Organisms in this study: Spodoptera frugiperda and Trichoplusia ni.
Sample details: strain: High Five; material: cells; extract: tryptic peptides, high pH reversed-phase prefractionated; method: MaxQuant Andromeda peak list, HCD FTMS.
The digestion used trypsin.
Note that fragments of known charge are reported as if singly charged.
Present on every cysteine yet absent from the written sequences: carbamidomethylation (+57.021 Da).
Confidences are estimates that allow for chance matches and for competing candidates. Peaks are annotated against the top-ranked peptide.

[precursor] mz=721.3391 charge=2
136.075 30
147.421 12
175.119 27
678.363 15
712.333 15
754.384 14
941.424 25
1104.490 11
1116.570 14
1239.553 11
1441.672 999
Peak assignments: 136.075 = immonium Y, 175.119 = y1, 712.333 = p-H2O 2+, 754.384 = y6, 941.424 = b9, 1104.490 = b10, 1441.672 = p
Best match: (+42.01)-ASSRDEGPVYYR
Match probability: 90%
Monoisotopic mass: 1440.6634 Da
Bonds covered: 4 of 11
Protein: Uncharacterized protein LOC113508967 isoform X1 (LOC113508967, A0A7E5X5G0)
Location: 2-13
Precursor neutral mass: 1440.664 Da
Order not fixed by the main ion series: A1-E6, G7-V9